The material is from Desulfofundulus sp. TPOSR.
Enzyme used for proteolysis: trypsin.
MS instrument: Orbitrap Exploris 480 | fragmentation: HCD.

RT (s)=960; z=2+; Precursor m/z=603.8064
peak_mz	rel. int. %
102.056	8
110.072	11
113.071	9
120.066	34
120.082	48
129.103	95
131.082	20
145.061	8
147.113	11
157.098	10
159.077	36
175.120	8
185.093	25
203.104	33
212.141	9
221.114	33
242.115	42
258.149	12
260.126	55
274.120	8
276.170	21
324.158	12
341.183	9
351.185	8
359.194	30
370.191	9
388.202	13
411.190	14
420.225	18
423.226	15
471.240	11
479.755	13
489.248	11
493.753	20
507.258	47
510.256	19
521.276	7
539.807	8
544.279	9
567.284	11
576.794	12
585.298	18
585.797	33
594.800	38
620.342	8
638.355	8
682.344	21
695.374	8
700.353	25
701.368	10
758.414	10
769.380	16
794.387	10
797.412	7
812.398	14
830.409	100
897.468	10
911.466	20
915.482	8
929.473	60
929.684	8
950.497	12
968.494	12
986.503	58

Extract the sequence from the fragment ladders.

The neutral mass calculated from the precursor m/z 603.8064 and charge 2+ is 1205.598 Da.

From a start of water plus a proton (19.018), the y ions read from the C-terminal end:
y1 120.066: +101.048 = T
y2 221.114: +101.048 = T
y 700.353: +479.239 = an unread stretch
y 915.482: +215.129 = possibly K + S
The last y ion falls 291.12 short of MH+, which corresponds to possibly Q + Y

Series: b; read from: N-terminus; start: a proton (1.007):
b2 145.061: +144.054 = possibly G + S
b4 420.225: +275.164 = possibly F + K
b5 507.258: +87.033 = S
b7 701.368: +194.110 = perhaps P + P
b8 830.409: +129.041 = E
b9 929.473: +99.064 = V
b10 986.503: +57.030 = G
Last b ion to whole peptide (MH+, less water): 202.09 = possibly A + M, or C + V, or T + T

b 145.061 plus y 915.482 differs from the neutral mass plus two protons by 147.07 = F
b 420.225 plus y 915.482 differs from the neutral mass plus two protons by 128.09 = K

Combined: <gap 144.054>FKS<gap 194.110>EVGTT. These steps give only the mass of each gap.

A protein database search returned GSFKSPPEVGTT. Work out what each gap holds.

144.054 Da is GS, whose residues add up to 144.053.
194.110 Da is PP, whose residues add up to 194.106.
Its calculated mass is 1205.593 Da, and the precursor gives 1205.598.

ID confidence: 0.99
Ions assigned:
102.056	y1-H2O+
120.066	y1+
120.082	imm F
129.103	int. VG-CO
131.082	int. GT-CO
145.061	b2+
157.098	int. VG
159.077	int. GT
185.093	int. SP
203.104	y2-H2O+
221.114	y2+
260.126	y3-H2O+
274.120	b3-H2O+
276.170	int. FK
324.158	int. PPE
351.185	b7++
359.194	y4-H2O+
411.190	int. SPPE
420.225	b4+
423.226	int. PPEV
489.248	b5-H2O+
493.753	b10++
507.258	b5+
544.279	b11++
594.800	precursor-H2O++
682.344	y7-H2O+
700.353	y7+
701.368	b7+
769.380	y8-H2O+
812.398	b8-H2O+
830.409	b8+
897.468	y9-H2O+
911.466	b9-H2O+
915.482	y9+
929.473	b9+
968.494	b10-H2O+
986.503	b10+